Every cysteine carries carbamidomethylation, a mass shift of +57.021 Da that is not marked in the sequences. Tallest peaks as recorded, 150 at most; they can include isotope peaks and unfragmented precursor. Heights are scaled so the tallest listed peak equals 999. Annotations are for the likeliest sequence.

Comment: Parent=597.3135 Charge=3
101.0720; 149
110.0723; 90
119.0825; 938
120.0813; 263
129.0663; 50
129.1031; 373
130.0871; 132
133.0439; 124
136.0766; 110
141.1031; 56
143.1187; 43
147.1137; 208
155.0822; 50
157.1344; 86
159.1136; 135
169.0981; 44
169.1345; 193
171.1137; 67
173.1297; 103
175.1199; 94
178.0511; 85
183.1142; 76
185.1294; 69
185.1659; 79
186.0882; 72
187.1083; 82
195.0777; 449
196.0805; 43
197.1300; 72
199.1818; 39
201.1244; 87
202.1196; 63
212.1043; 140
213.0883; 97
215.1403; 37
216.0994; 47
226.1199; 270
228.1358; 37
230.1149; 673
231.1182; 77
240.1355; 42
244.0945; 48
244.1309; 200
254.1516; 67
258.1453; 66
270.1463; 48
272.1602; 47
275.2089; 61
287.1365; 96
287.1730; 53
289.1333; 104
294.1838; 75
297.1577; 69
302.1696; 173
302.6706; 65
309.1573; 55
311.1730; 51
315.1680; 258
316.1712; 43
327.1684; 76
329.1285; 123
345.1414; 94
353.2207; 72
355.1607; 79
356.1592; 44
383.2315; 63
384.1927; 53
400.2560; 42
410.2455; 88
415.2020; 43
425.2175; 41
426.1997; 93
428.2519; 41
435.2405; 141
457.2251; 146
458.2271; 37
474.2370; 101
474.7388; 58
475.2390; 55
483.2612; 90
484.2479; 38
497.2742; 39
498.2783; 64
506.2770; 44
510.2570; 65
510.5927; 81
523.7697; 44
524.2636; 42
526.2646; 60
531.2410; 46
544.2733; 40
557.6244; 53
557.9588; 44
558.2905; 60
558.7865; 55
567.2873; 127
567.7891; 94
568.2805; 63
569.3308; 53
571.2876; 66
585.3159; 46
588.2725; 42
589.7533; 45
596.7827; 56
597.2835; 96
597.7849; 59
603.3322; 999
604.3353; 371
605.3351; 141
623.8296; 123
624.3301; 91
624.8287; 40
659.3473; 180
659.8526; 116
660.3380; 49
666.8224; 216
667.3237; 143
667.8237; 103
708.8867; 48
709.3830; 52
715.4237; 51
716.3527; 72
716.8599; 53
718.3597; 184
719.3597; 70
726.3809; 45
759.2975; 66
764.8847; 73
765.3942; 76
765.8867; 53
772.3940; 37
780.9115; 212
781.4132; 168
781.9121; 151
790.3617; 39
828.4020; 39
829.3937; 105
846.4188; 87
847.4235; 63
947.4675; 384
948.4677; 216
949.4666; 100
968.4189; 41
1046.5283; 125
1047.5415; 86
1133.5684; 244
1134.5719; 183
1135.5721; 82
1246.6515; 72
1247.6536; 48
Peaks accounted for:
* 101.0720 = imm. Q
* 129.1031 = y1-H2O
* 130.0871 = y1-NH3
* 133.0439 = imm. C(cam)
* 147.1137 = y1
* 202.1196 = a2
* 212.1043 = b2-H2O
* 213.0883 = b2-NH3
* 226.1199 = GSV-H2O internal
* 230.1149 = b2
* 231.1182 = b2 13C
* 240.1355 = SVA-H2O internal
* 244.1309 = GSV internal
* 254.1516 = ALS-H2O internal
* 258.1453 = SVA internal
* 272.1602 = ALS internal
* 275.2089 = y2
* 287.1365 = b3
* 302.1696 = y5++
* 302.6706 = y5++ 13C
* 315.1680 = GSVA internal
* 316.1712 = GSVA internal 13C
* 329.1285 = PAC internal
* 345.1414 = TQD internal
* 356.1592 = b4-H2O
* 415.2020 = y7-NH3++
* 435.2405 = y3
* 457.2251 = PACK internal
* 458.2271 = PACK internal 13C
* 474.2370 = y8++
* 474.7388 = y8++ 13C
* 475.2390 = y8++ 13C2
* 506.2770 = y4
* 523.7697 = y9++
* 526.2646 = b6-H2O
* 544.2733 = b6
* 567.2873 = y10++
* 567.7891 = y10++ 13C
* 603.3322 = y5
* 604.3353 = y5 13C
* 605.3351 = y5 13C2
* 623.8296 = y11++
* 624.3301 = y11++ 13C
* 624.8287 = y11++ 13C2
* 659.3473 = y12++
* 659.8526 = y12++ 13C
* 708.8867 = y13++
* 709.3830 = y13++ 13C
* 718.3597 = y6
* 719.3597 = y6 13C
* 726.3809 = b8-H2O
* 772.3940 = y15-NH3++
* 780.9115 = y15++
* 781.4132 = y15++ 13C
* 781.9121 = y15++ 13C2
* 828.4020 = y7-H2O
* 829.3937 = y7-NH3
* 846.4188 = y7
* 847.4235 = y7 13C
* 947.4675 = y8
* 948.4677 = y8 13C
* 949.4666 = y8 13C2
* 1046.5283 = y9
* 1133.5684 = y10
* 1134.5719 = y10 13C
* 1135.5721 = y10 13C2
* 1246.6515 = y11
* 1247.6536 = y11 13C
Best match: TQGSVALSVTQDPACKK
Match confidence: 99%
Modified residues: only the fixed ones; Calculated monoisotopic mass: 1788.9040 Da; Observed mass: 1788.919 Da; Stretches of unproven order: T1-Q2

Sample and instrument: The sample was obtained from Homo sapiens. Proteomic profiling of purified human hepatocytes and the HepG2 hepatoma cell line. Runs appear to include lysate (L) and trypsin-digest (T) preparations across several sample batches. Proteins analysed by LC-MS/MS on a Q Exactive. The enzyme used for digestion was trypsin. Ions fragmented via HCD.